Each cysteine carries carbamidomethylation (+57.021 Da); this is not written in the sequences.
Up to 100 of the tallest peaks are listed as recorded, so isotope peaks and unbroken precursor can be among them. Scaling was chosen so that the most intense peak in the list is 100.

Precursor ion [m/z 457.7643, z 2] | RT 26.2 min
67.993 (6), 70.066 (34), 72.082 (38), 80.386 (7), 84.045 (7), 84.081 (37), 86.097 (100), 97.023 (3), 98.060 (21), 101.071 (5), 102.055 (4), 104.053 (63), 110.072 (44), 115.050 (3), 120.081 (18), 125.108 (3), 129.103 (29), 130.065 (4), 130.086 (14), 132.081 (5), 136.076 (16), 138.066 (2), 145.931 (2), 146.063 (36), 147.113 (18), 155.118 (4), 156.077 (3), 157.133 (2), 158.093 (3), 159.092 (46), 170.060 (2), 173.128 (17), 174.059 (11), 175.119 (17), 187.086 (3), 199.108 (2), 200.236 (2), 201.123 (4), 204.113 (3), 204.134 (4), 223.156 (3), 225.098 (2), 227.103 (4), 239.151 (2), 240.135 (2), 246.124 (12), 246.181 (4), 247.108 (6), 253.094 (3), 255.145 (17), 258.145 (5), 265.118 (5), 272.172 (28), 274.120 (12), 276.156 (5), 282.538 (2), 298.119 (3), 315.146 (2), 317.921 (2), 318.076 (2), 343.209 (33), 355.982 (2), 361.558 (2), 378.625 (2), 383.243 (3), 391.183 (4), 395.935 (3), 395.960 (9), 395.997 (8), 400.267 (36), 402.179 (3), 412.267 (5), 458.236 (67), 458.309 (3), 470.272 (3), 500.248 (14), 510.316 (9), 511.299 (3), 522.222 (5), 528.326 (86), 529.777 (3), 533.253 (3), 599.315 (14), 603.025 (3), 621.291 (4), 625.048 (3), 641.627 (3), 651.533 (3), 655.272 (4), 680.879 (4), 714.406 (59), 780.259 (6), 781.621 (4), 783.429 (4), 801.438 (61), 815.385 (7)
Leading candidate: LSWQKPR 99%
Mods: none; Elemental formula: C42H67N13O10; Calculated monoisotopic mass: 913.5134 Da; Precursor mass error: +0.7 ppm; Explained intensity: 49%; Cleavages seen: 6 of 6; Precursor neutral mass: 913.514 Da
Assignments: 86.097 is immonium L/I; 528.326 is y4; 801.438 is y6; 714.406 is y5; 159.092 is immonium W; 84.081 is immonium K-NH3; 400.267 is y3; 70.066 is immonium P; 272.172 is y2; 173.128 is a2; 255.145 is y2-NH3; 175.119 is y1; 246.124 is int. SW-CO; 274.120 is int. SW; 510.316 is y4-H2O; 84.045 is immonium Q-NH3; 101.071 is immonium Q; 783.429 is y6-H2O; 201.123 is b2; 511.299 is y4-NH3; 402.179 is int. SWQ; 158.093 is y1-NH3; 383.243 is y3-NH3; 315.146 is int. WQ

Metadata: The specimen is from Schistosoma mansoni. Recorded for this sample: material: esophageal fragment; time: adult, 45 days after mouse infection. Proteins were proteolysed with trypsin.